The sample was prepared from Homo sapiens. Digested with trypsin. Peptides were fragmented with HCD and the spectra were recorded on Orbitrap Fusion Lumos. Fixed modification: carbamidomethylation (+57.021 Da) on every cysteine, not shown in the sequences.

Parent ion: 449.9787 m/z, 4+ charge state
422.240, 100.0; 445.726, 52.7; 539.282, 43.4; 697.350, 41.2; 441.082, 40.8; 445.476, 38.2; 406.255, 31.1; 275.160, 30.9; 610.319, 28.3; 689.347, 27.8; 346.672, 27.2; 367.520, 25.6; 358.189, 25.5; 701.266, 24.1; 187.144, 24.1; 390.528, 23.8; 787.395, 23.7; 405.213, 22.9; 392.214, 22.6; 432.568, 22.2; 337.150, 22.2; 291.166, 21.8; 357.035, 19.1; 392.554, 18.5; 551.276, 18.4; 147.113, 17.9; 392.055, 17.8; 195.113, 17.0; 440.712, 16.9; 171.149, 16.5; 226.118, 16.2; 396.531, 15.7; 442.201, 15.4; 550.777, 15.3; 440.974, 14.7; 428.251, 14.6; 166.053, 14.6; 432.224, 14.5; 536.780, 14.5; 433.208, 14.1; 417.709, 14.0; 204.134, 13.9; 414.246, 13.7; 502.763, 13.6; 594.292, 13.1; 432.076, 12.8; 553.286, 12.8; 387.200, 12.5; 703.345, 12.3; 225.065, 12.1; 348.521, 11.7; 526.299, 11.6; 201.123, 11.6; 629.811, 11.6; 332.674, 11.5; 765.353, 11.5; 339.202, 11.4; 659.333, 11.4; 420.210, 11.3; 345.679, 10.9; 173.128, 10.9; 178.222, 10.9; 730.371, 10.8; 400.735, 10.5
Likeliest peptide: RKEYDTLGHSAFTSGK
Estimated confidence: firm
Molecular formula: C78H121N23O26
Precursor error: +0.2 ppm
Explained intensity: 37%
Bonds covered: 11 of 15
Taxon: Homo sapiens
Precursor neutral mass: 1795.886 Da
Peak assignments: y1 147.113 | y2 204.134 | y3 291.166 | y4 392.214 | y5 539.282 | y6 610.319 | y7 697.350 | y8++ 417.709 | y10++ 502.763 | y11++ 553.286 | b3 414.246 | b5++ 346.672 | b9++ 550.777 | b9+++ 367.520 | b10++ 594.292 | b10+++ 396.531 | b11++ 629.811 | b11+++ 420.210 | b12++ 703.345 | p-H2O++++ 445.476 | p-NH3++++ 445.726 | b9++ 13C 551.276